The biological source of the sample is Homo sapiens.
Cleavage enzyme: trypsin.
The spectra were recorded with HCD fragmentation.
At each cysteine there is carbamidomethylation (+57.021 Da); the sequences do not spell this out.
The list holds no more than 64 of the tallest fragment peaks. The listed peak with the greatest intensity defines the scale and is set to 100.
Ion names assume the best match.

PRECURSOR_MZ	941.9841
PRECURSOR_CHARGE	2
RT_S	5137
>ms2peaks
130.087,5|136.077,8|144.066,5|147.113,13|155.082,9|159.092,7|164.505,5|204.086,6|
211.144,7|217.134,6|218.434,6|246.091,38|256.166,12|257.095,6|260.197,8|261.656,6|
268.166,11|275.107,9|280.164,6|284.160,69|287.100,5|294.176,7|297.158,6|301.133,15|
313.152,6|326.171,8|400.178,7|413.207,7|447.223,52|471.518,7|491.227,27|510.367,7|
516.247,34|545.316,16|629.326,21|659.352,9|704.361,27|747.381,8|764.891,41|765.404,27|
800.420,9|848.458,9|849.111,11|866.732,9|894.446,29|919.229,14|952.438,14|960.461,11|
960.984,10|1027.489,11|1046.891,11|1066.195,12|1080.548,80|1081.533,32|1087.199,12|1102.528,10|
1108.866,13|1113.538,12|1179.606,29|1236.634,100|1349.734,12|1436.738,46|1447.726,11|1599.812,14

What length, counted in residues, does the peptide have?
18 residues in total.

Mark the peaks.
147.113 → y1
545.316 → y5
747.381 → y7
894.446 → y8
1080.548 → y10
1179.606 → y11
1236.634 → y12
1349.734 → y13
1436.738 → y14
1599.812 → y15
800.420 → y15²⁺
284.160 → b3
447.223 → b4
704.361 → b7
130.087 → y1-NH3
516.247 → b5-H2O
629.326 → b6-H2O
256.166 → a3
136.077 → immonium Y

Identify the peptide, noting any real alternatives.
[Acetyl]-AGLYSLGVSVFSDQGGRK - almost certain, 99%

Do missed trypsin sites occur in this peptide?
n = 1; after R17.

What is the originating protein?
Protein phosphatase 1D (PPM1D, O15297), residues 2 to 19.

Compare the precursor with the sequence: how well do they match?
The error is -2.6 ppm, given a calculated m/z of 941.9865.

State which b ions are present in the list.
b3, b4 and b7.